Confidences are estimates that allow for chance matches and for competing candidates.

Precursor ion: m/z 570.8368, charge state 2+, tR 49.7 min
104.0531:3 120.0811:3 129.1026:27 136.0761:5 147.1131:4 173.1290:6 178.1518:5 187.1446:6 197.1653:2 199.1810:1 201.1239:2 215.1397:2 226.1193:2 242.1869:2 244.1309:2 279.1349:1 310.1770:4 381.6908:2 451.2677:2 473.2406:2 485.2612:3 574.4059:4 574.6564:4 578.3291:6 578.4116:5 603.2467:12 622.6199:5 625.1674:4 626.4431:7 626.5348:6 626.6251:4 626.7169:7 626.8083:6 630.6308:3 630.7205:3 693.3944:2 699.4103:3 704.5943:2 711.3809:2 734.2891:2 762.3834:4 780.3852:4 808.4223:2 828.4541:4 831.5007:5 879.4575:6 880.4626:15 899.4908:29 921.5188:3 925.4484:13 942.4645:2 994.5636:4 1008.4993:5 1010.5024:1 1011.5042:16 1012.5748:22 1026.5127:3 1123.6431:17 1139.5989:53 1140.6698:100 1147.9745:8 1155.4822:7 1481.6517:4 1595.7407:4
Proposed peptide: KLAEILYYK
ID confidence: almost certain
PTMs: none | Elemental formula: C56H89N11O14 | Mass error: +0.0 ppm | Bond coverage: 7 of 8 | Measured neutral mass: 1139.659 Da | Residues the ladder does not order: none
Interpreted peaks:
129.1026	y1-H2O
136.0761	immonium Y
147.1131	y1
242.1869	b2
310.1770	y2
473.2406	y3
699.4103	y5
828.4541	y6
831.5007	b7
899.4908	y7
994.5636	b8
1012.5748	y8
1140.6698	p
Likely also present: KMADIEYRL (2+), giving y3 451.2677, y5 693.3944, y6 808.4223, y7 879.4575, y8 1010.5024

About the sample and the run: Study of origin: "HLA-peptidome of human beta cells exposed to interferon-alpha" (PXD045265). The sample was obtained from Homo sapiens. Sample details: strain: ECN90 beta-cell line; material: pancreatic beta cells; treatment: interferon-alpha; fraction: even HPLC fractions pool. Protease: none. The instrument was Q Exactive HF.